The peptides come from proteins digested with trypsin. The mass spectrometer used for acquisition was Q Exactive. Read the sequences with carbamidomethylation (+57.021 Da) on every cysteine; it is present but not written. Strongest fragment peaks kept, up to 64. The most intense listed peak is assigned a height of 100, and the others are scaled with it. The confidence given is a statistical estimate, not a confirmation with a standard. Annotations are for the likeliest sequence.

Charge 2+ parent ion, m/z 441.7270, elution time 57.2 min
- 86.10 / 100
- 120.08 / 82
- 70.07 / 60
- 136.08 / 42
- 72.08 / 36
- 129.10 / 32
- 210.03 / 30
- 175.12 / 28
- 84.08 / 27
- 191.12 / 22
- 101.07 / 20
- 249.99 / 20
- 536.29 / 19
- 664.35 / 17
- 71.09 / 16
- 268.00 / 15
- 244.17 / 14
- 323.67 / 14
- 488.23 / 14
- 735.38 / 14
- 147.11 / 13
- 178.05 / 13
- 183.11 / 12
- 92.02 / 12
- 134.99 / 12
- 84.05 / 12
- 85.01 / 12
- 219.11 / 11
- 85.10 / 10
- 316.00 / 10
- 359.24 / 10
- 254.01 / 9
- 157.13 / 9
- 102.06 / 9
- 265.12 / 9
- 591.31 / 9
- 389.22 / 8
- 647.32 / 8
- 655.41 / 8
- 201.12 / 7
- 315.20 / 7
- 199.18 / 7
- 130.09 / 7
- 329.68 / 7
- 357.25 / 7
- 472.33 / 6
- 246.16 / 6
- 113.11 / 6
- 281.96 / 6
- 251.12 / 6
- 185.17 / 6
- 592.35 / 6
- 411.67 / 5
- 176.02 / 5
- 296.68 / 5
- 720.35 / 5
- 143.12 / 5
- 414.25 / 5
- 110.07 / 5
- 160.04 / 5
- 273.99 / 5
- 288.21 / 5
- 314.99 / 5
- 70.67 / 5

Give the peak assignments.
- y1 +R, 175.12
- y3 +VD, 389.22
- y4 +F, 536.29
- y5 +Q, 664.35
- y6 +A, 735.38
- b2 +FA, 219.11
- y5-NH3, 647.32
- y5-H2O(2+), 323.67
- a2, 191.12
- V immonium, 72.08
- Q-NH3 immonium, 84.05
- Q immonium, 101.07
- F immonium, 120.08

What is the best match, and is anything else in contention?
FAQFVDR
Probability: 99%

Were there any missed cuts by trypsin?
Missed cleavages: none.

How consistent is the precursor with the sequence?
Compared with the calculated m/z (441.7271), the error amounts to -0.1 ppm.

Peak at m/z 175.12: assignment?
m/z 175.12 is labelled y1, which refers to the last residue (R), charge 1+.

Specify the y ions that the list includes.
y1, y3, y4, y5 and y6.